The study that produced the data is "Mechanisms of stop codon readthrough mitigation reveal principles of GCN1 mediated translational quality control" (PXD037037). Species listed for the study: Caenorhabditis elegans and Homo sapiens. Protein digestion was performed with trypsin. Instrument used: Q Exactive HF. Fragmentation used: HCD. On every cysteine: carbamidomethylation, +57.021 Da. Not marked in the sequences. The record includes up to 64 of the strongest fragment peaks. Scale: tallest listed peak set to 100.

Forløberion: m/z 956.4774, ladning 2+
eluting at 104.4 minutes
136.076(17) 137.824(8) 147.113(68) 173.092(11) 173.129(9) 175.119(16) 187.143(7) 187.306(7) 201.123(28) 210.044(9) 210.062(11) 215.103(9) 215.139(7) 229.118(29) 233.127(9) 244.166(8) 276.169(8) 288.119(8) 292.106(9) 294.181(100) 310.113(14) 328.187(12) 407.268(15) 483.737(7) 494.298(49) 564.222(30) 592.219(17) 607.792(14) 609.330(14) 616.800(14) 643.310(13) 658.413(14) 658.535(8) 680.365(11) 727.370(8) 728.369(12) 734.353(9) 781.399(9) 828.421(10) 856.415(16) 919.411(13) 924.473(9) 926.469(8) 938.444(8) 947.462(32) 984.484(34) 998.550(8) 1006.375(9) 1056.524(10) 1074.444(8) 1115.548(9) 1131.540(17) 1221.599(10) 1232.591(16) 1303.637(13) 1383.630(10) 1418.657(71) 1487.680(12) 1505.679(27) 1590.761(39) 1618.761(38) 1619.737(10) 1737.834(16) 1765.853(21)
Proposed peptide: EVVERNEQFTADSLFK
Reliability: 0.99
Modifications: none
Elemental formula: C84H130N22O29
Theoretical neutral mass: 1910.9374 Da
Error: +1.5 ppm
Share of listed intensity explained: 68%
Cleavages seen: 13 of 15
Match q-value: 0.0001
Source protein: Peroxiredoxin-like 2A (CELE_R53.5, Q22020)
Residues: 53-68
Organism: Caenorhabditis elegans
Observed mass: 1910.940 Da
Order not shown by the fragments: E1-V2, R5-N6
Fragment annotation: 147.113 -> y1 | 294.181 -> y2 | 407.268 -> y3 | 494.298 -> y4 | 609.330 -> y5 | 680.365 -> y6 | 781.399 -> y7 | 1056.524 -> y9 | 728.369 -> y12^2+ | 229.118 -> b2 | 328.187 -> b3 | 727.370 -> b6 | 856.415 -> b7 | 984.484 -> b8 | 1131.540 -> b9 | 1232.591 -> b10 | 616.800 -> b10^2+ | 1303.637 -> b11 | 1418.657 -> b12 | 1505.679 -> b13 | 1618.761 -> b14 | 1765.853 -> b15 | 276.169 -> y2-18 | 483.737 -> b8-18^2+ | 607.792 -> b10-18^2+ | 643.310 -> b11-18^2+ | 1487.680 -> b13-18 | 201.123 -> a2 | 828.421 -> a7 | 1737.834 -> a15 | 947.462 -> precursor-18^2+ | 173.092 -> int. TA | 288.119 -> int. TAD